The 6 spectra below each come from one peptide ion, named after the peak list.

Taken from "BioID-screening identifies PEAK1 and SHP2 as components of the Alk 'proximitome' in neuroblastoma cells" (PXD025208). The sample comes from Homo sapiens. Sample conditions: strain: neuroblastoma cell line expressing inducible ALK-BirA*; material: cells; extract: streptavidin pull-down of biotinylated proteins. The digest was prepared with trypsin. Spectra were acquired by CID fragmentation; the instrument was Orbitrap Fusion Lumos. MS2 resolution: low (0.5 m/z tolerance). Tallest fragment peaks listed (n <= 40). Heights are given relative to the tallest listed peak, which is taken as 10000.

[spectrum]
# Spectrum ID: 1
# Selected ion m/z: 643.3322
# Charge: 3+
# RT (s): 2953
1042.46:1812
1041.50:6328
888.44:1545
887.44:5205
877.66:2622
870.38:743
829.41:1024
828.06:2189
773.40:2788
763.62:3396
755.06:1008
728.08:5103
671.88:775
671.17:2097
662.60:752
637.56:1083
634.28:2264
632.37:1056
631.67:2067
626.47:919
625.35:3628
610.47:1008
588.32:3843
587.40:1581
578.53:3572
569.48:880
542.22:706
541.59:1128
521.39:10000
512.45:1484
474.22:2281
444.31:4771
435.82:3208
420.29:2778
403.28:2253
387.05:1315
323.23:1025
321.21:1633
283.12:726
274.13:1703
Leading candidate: [TMTpro]-DPAGQNPDNQLAEVR
Estimated probability: 99%
Next best: none found
Formula: C74[13C]7H131N23[15N]2O29
Assignments:
* 521.39 = y9 2+
* 1041.50 = y9
* 887.44 = b6
* 728.08 = b11 2+
* 444.31 = b6 2+
* 588.32 = b3
* 578.53 = y10 2+
* 763.62 = b12 2+
* 773.40 = b5
* 420.29 = b1
* 877.66 = b14 2+
* 474.22 = y4
* 403.28 = y3
* 828.06 = b13 2+
* 671.17 = b10 2+ or y12 2+
* 1042.46 = y9 isotope
* 274.13 = y2
* 587.40 = y5
* 888.44 = b6 isotope
* 512.45 = y9-H2O 2+
* 637.56 = parent-H2O 3+
* 829.41 = y7
* 755.06 = y14 2+
* 870.38 = b6-NH3

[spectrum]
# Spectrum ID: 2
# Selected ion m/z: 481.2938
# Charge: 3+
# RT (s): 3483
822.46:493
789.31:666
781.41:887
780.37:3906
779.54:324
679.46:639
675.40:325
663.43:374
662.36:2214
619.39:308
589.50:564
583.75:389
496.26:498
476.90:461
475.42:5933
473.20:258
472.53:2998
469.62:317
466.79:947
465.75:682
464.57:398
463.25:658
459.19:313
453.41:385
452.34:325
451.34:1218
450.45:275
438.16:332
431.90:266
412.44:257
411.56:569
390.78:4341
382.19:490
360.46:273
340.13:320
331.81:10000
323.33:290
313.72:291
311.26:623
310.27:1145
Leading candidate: [TMTpro]-FNITPNK[TMTpro]
Estimated probability: 95%
Next best: none found
Formula: C54[13C]14H110N12[15N]4O17
Assignments:
* 331.81 = y3 2+
* 475.42 = parent-H2O 3+
* 390.78 = b4 2+
* 780.37 = b4
* 662.36 = y3
* 451.34 = y1
* 781.41 = b4 isotope
* 679.46 = b3
* 663.43 = y3 isotope

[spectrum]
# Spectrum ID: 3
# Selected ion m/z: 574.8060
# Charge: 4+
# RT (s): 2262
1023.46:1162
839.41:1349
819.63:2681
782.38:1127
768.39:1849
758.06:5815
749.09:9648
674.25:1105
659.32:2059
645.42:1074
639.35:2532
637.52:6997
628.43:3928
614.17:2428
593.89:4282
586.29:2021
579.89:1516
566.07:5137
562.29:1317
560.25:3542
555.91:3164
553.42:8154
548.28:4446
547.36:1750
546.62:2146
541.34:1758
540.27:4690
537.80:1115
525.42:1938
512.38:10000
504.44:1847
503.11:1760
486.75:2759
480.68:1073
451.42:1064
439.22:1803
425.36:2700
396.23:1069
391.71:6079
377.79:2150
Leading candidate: [TMTpro]-ATAPHPAVHSPSAEVTYTR
Estimated probability: 99%
Next best: none found
Formula: C95[13C]7H159N27[15N]2O31
Assignments:
* 512.38 = y9 2+
* 553.42 = b14 3+
* 637.52 = b10 2+
* 391.71 = b5 2+
* 758.06 = y14 2+
* 540.27 = y4
* 548.28 = b3
* 593.89 = b9 2+
* 555.91 = y10 2+
* 486.75 = b12 3+
* 425.36 = b10 3+
* 639.35 = y5
* 525.42 = b8 2+
* 768.39 = y6
* 439.22 = y3
* 541.34 = y4 isotope
* 839.41 = y7
* 1023.46 = y9
* 782.38 = b5
* 645.42 = b4

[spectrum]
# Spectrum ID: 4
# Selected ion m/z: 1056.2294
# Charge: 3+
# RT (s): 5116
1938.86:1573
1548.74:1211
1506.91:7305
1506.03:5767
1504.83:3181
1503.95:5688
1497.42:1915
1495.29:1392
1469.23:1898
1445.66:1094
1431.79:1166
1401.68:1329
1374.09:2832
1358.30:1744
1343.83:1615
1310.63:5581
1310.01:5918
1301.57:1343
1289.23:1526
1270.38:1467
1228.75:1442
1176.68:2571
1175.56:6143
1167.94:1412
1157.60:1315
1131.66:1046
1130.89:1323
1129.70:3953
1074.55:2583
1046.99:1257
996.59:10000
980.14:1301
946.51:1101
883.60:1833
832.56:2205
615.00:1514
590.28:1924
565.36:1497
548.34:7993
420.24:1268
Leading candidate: [TMTpro]-DGLLENQTPEFFQDVC[Methylthio]K[TMTpro]PK[TMTpro]
Estimated probability: 99%
Next best: none found
Formula: C123[13C]21H227N27[15N]6O41S2
Assignments:
* 996.59 = y11 2+
* 548.34 = y2
* 1175.56 = b8
* 1310.01 = b17 2+
* 1129.70 = y4
* 1374.09 = y18 2+
* 1074.55 = b7
* 1176.68 = b8 isotope
* 832.56 = b5
* 590.28 = b3
* 883.60 = y9 2+
* 1343.83 = y6
* 1938.86 = b14
* 1289.23 = y16 2+
* 615.00 = y5 2+
* 565.36 = y4 2+
* 1228.75 = y5
* 1167.94 = y14 2+
* 1301.57 = b17-H2O 2+ or b17-NH3 2+
* 1401.68 = b10
* 1130.89 = y4 isotope
* 1157.60 = b8-H2O
* 420.24 = b1
* 1046.99 = y12 2+
* 1548.74 = b11
* 946.51 = b6

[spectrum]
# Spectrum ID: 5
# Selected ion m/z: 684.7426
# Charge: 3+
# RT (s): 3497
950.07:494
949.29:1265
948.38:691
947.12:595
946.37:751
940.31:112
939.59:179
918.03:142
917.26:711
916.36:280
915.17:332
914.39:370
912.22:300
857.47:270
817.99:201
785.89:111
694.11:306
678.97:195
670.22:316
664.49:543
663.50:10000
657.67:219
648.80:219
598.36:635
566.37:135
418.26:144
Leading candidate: [TMTpro]-LM[Oxidation]TPK[TMTpro]PVSIATNR
Estimated probability: 90%
Next best: none found
Formula: C78[13C]14H160N20[15N]4O25S
Assignments:
* 598.36 = b5 2+
* 694.11 = y10 2+
* 857.47 = y8
* 817.99 = y12 2+
* 418.26 = b1

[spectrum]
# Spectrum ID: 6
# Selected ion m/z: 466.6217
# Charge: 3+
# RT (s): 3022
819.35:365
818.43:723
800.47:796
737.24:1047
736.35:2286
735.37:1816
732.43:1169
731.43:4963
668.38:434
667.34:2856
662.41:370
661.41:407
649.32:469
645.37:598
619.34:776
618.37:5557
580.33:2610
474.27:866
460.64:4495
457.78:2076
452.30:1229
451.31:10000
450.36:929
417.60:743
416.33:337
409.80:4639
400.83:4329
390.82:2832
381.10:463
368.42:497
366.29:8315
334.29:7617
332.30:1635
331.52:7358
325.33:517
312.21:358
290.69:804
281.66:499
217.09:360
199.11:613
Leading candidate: [TMTpro]-EAIISEK[TMTpro]
Estimated probability: 98%
Next best: none found
Formula: C50[13C]14H110N10[15N]4O19
Assignments:
* 451.31 = y1
* 366.29 = b4 2+
* 334.29 = y3 2+
* 618.37 = b3
* 731.43 = b4
* 409.80 = b5 2+
* 460.64 = parent-H2O 3+
* 400.83 = b5-H2O 2+
* 667.34 = y3
* 390.82 = y4 2+
* 580.33 = y2
* 452.30 = y1 isotope
* 732.43 = b4 isotope
* 290.69 = y2 2+
* 800.47 = b5-H2O
* 619.34 = b3 isotope
* 818.43 = b5
* 649.32 = y3-H2O
* 668.38 = y3 isotope
* 819.35 = b5 isotope